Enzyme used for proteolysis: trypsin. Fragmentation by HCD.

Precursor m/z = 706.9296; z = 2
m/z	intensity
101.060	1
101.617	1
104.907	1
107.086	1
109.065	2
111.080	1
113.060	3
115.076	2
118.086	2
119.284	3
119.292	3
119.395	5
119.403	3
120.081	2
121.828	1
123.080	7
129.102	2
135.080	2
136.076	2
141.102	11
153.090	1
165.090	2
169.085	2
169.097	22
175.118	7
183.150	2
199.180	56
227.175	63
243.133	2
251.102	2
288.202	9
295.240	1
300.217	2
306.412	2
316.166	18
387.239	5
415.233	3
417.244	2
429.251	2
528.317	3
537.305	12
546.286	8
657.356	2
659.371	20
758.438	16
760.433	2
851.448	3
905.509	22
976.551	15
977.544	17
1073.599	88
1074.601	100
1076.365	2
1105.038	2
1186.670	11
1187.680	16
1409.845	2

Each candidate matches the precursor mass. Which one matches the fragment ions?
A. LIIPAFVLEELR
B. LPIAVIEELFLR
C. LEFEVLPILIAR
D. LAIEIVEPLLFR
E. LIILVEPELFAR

Best fit: A
The b and y ions that match come to 12 for A, 2 for B, 2 for C, 1 for D and 5 for E.

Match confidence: 0.99
Fragment ions: 175.118 [y1]; 288.202 [y2]; 417.244 [y3]; 546.286 [y4]; 659.371 [y5]; 758.438 [y6]; 905.509 [y7]; 976.551 [y8]; 1073.599 [y9]; 537.305 [y9++]; 1186.670 [y10]; 227.175 [b2]; 199.180 [a2]; 141.102 [internal PA-CO]; 169.097 [internal PA]; 243.133 [internal LE]; 316.166 [internal PAF]; 415.233 [internal PAFV]; 429.251 [internal IPAF]; 528.317 [internal PAFVL]; 657.356 [internal PAFVLE]; 120.081 [F immonium]; 1074.601 [y9 13C]